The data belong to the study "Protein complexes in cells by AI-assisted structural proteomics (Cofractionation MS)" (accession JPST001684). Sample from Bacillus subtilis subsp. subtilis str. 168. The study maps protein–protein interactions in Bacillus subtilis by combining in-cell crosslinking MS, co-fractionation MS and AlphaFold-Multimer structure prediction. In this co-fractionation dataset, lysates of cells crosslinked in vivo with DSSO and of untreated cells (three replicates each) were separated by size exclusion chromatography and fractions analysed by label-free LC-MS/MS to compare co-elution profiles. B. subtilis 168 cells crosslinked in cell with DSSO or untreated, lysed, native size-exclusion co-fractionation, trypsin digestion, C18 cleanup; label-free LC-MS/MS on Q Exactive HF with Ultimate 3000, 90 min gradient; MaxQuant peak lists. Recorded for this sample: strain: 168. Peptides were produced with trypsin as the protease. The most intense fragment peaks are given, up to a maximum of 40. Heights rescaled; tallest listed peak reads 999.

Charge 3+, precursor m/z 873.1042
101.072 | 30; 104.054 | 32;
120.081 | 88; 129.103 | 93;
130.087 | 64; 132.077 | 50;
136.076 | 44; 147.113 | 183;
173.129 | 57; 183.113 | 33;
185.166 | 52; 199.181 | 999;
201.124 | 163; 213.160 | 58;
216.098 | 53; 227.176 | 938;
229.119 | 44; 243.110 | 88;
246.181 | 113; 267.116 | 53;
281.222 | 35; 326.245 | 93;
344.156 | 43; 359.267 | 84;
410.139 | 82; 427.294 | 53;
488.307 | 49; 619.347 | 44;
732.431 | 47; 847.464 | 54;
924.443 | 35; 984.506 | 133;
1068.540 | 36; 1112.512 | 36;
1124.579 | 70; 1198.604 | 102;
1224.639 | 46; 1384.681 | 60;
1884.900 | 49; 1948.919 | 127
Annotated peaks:
147.113 → y1 +K
246.181 → y2 +V
359.267 → y3 +L
488.307 → y4 +E
619.347 → y5 +M
732.431 → y6 +I
847.464 → y7 +D
984.506 → y8 +H
1198.604 → y10 +DV
1384.681 → y11 +W
924.443 → y15++
1948.919 → y16 +T
227.176 → b2 +LI
326.245 → b3 +V
427.294 → b4 +T
129.103 → y1-H2O
130.087 → y1-NH3
199.181 → a2
173.129 → int(VT-CO)
183.113 → int(VT-H2O)
185.166 → int(IV-CO)
201.124 → int(VT)
213.160 → int(IV)
216.098 → int(TN)
229.119 → int(DI)
243.110 → int(NQ)
344.156 → int(TNQ)
101.072 → immonium Q
104.054 → immonium M
Top candidate: LIVTNQTTM(ox)SQWDVHDIMELVK
Confidence: firm
Modified residues: oxidation on M9
Chemical formula: C114H185N29O37S2
Theoretical neutral mass: 2616.2928 Da
Precursor mass error: -0.8 ppm
Source protein: 4-hydroxy-3-methylbut-2-enyl diphosphate reductase (ispH, P54473)
Protein positions: 164-185
Organism: Bacillus subtilis
Measured neutral mass: 2616.291 Da